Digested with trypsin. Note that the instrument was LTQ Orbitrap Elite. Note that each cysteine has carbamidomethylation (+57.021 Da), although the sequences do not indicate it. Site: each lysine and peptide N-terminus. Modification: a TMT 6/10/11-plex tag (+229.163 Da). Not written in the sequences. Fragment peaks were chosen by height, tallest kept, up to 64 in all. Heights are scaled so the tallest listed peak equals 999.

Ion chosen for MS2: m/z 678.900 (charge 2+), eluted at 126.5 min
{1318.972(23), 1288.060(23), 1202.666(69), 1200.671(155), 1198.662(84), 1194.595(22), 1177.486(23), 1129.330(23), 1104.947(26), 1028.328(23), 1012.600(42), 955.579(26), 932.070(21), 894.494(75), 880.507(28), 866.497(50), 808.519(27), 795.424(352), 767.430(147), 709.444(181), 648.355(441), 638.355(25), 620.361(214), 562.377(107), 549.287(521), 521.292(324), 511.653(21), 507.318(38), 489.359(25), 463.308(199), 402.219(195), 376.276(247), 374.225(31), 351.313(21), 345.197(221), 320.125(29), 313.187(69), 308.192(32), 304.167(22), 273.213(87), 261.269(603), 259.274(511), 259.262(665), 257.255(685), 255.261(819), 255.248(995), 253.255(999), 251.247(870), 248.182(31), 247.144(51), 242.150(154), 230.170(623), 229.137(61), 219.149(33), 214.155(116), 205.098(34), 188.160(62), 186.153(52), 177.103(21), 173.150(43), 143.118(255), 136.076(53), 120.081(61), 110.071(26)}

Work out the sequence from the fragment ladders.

The precursor m/z of 678.900 at charge 2+ translates to a neutral mass of 1355.785 Da.

y ladder as read from the C-terminus, with water plus a proton (19.018) as the base:
y1 376.276: +357.258 = K(+229.16)
y2 463.308: +87.032 = S
y3 562.377: +99.069 = V
y4 709.444: +147.067 = F
y5 808.519: +99.075 = V
y6 955.579: +147.060 = F
y7 1012.600: +57.021 = G
Delta (MH+ - last y): 344.19 = D with the terminal +229.16

Take a proton (1.007) as the start and read the b series from the N-terminus:
b1 345.197: +344.190 = D with the terminal +229.16
b2 402.219: +57.022 = G
b3 549.287: +147.068 = F
b4 648.355: +99.068 = V
b5 795.424: +147.069 = F
b6 894.494: +99.070 = V
Whole peptide (MH+, less water) minus the last b ion: 444.29 = a gap that could be K(+229.16) + S

Sequence matched: DGFVFVSK (theoretical mass 1355.785 Da).

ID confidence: 0.99
What each peak is: 120.081 imm. F, 230.170 tag ion, 304.167 int. GFV, 345.197 b1, 374.225 a2, 376.276 y1, 402.219 b2, 463.308 y2, 521.292 a3, 549.287 b3, 562.377 y3, 620.361 a4, 648.355 b4, 709.444 y4, 767.430 a5, 795.424 b5, 808.519 y5, 866.497 a6, 894.494 b6, 955.579 y6, 1012.600 y7